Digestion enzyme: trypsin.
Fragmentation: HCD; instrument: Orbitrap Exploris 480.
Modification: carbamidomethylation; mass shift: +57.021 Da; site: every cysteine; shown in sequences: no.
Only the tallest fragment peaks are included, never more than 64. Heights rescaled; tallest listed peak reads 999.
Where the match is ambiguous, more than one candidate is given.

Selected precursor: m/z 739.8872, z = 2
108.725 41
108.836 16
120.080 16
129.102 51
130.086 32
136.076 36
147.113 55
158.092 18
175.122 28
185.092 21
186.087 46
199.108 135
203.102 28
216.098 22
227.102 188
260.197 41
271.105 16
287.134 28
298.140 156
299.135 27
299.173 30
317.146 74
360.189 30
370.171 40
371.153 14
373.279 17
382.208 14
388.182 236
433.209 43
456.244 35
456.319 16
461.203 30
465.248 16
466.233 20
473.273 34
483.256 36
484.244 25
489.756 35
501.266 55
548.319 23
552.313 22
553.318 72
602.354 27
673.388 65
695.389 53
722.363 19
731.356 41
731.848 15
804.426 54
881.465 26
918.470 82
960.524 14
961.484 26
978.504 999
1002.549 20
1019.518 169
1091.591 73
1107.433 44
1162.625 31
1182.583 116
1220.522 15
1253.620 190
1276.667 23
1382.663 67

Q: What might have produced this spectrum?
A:
- TTNALPGEFPYLR: near certain

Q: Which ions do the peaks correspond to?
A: y4 548.319, y5 +F 695.389, y8 +PGE 978.504, y8 2+ 489.756, y9 +L 1091.591, y10 +A 1162.625, y11 +N 1276.667, b2 +TT 203.102, b3 +N 317.146, b4 +A 388.182, b5 +L 501.266, y1-NH3 158.092, y8-NH3 961.484, b2-H2O 185.092, b3-H2O 299.135, b4-H2O 370.171, b4-NH3 371.153, b5-H2O 483.256, b5-NH3 484.244, a4 360.189, a5 473.273, int(NA) 186.087, int(TN) 216.098, int(TNA) 287.134, int(NAL) 299.173, immonium F 120.080, immonium Y 136.076

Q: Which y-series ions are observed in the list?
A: y4, y5, y8, y9, y10 and y11.

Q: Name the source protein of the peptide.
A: Methylmalonyl-CoA mutase small subunit (mutA, A0A3E4I5M0, Bacteroides intestinalis), residues 61 to 73.